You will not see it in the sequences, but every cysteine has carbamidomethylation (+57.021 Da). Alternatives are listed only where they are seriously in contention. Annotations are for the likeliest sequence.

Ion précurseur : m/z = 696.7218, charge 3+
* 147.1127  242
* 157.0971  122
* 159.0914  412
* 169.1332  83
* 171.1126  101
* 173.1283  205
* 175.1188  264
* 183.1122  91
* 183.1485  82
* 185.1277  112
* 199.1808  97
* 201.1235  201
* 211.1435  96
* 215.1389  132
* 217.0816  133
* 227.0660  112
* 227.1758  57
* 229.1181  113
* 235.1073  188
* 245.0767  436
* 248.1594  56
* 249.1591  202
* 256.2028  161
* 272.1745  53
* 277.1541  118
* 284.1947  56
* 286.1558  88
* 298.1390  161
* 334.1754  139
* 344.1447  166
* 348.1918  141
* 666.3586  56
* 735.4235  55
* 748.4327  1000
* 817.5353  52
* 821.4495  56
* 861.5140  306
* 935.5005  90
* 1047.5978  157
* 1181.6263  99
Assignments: y1 +K (147.11), y7 (821.45), y8 +N (935.50), y10 +FV (1181.63), b2 +IG (171.11), b3 +Y (334.18)
Sequence: IGYIYALLFVNKNFGVEK (90%)
PTMs: none
Elemental formula: C102H154N22O25
Calculated monoisotopic mass: 2087.1455 Da
Precursor error: -0.9 ppm
Explained intensity: 11%
Bond coverage: 6 of 17
Source protein: Glutathione S-transferase LANCL1 (LANCL1, O43813)
Position in protein: 156-173
Species: Homo sapiens
Observed mass: 2087.144 Da

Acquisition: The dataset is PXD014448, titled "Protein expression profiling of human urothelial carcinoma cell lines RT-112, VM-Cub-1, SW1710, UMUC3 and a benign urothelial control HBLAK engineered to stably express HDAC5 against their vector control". Species sampled: Homo sapiens. Sample conditions: strain: UM-UC-3; material: cultured cells; genotype: empty vector control; health: urothelial carcinoma; medium: DMEM GlutaMAX with 10% fetal calf serum. Peptides were produced with trypsin as the protease. The mass spectrometer used was Q Exactive, with HCD as the fragmentation method.